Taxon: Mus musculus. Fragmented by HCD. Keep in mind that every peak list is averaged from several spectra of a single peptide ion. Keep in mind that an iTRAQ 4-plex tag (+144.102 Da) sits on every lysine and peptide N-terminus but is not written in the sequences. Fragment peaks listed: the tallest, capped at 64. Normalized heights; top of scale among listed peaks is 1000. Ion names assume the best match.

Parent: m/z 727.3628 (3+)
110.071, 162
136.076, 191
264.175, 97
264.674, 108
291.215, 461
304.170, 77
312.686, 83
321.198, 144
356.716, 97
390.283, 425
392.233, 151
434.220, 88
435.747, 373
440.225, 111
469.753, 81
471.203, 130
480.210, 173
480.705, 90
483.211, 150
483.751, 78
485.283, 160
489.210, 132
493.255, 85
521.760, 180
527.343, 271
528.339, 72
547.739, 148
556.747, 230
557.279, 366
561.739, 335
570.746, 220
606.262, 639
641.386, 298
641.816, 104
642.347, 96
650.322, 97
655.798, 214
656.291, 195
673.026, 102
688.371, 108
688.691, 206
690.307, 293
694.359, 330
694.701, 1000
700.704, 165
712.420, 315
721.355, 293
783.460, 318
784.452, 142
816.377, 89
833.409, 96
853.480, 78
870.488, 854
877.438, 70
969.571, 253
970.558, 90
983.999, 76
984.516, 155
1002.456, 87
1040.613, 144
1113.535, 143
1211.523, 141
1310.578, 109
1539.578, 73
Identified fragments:
  694.70 prec-H3PO4(3+)
  870.49 y7
  606.26 b9(2+)
  291.22 y1
  390.28 y2
  435.75 y7(2+)
  557.28 b9-H3PO4(2+)
  561.74 b8-H2O(2+)
  783.46 y6
  712.42 y5
  641.39 y4
  690.31 b11-H2O(2+)
  721.36 prec-H2O(3+)
  527.34 y3
  969.57 y8
  570.75 b8(2+)
  655.80 b10(2+)
  656.29 b10(2+)+i
  136.08 Imm-Y
  521.76 b8-H3PO4(2+)
  480.21 b7-H2O(2+)
  110.07 Imm-H
  485.28 y8(2+)
  392.23 y6(2+)
  321.20 y4(2+)
  1113.54 b9-H3PO4
  784.45 y6+i
  1211.52 b9
  489.21 b7(2+)
  1310.58 b10
  264.18 y3(2+)
  650.32 b11-H3PO4(2+)
  356.72 y5(2+)
  480.71 b7-NH3(2+)
  312.69 y4-NH3(2+)
  528.34 y3+i
Call: S[Phospho]RSFTSSYAVSAANHVK (45%); else SRS[Phospho]FTSSYAVSAANHVK (30%); else SRSFTS[Phospho]SYAVSAANHVK (10%); else SRSFT[Phospho]SSYAVSAANHVK (10%)
Same sequence; the site is what is uncertain.
Organism: Mus musculus